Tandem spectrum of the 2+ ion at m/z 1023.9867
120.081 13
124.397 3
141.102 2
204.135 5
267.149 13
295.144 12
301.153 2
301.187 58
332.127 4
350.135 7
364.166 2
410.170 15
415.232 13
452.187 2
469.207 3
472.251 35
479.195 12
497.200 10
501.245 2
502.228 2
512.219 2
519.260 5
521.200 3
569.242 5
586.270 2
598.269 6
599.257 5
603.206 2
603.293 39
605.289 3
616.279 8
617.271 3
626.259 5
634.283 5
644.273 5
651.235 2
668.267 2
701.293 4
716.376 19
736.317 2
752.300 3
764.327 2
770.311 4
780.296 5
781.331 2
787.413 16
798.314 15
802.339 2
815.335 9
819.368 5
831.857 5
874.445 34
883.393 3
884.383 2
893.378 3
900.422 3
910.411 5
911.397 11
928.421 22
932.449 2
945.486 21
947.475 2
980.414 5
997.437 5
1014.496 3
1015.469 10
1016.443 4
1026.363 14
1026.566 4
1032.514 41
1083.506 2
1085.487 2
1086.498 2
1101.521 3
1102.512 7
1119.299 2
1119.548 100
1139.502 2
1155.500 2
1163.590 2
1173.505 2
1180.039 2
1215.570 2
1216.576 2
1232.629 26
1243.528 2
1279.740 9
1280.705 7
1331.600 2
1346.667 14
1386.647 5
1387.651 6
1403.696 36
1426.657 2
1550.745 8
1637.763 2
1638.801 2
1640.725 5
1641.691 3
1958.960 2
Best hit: no reliable match

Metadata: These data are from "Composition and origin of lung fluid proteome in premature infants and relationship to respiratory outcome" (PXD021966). The sample originates from Homo sapiens. Recorded for this sample: material: tracheal aspirate; clinical group: intubated premature infant with lung injury. Digestion protease: trypsin. Setup: Q Exactive, HCD.